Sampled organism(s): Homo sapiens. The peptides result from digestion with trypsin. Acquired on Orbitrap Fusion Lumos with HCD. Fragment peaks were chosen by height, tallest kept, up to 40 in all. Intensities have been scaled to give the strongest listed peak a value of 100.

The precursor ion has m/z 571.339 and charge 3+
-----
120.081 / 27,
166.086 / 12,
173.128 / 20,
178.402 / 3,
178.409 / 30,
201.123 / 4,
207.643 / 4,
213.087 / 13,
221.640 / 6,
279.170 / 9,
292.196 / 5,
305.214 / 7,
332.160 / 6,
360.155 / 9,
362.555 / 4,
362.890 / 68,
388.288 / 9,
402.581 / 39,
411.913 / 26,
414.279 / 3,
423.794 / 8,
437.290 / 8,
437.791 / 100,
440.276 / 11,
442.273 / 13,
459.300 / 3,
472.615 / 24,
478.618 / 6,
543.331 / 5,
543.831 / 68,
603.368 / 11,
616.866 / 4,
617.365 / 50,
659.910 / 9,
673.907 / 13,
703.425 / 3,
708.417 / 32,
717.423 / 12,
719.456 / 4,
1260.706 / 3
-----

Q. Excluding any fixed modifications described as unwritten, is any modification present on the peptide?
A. Yes, the peptide is modified: a TMTpro tag on the N-terminus and a TMTpro tag on K2.

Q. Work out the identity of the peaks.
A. 166.09 (y1 +F), 279.17 (y2 +L), 442.27 (b1 +(tmtpro)-H), 221.64 (b1^2), 437.79 (b2^2 +K(tmtpro)), 543.83 (b4^2 +PD), 617.37 (b5^2 +F), 673.91 (b6^2 +I), 717.42 (b7^2 +S), 708.42 (b7-18^2), 414.28 (a1), 173.13 (IS-28 internal), 201.12 (IS internal), 213.09 (PD internal), 360.16 (PDF internal), 120.08 (imm F), 305.21 (whole tag)

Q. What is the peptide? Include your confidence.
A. (tmtpro)-HK(tmtpro)PDFISLF
Confidence: 99%
Competing matches: -

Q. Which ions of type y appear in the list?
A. y1 and y2.

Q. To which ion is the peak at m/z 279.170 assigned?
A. The ion at m/z 279.170 is y2, corresponding to the last 2 residues (LF), charge 1+.

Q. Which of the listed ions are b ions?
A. b1, b2, b4, b5, b6 and b7.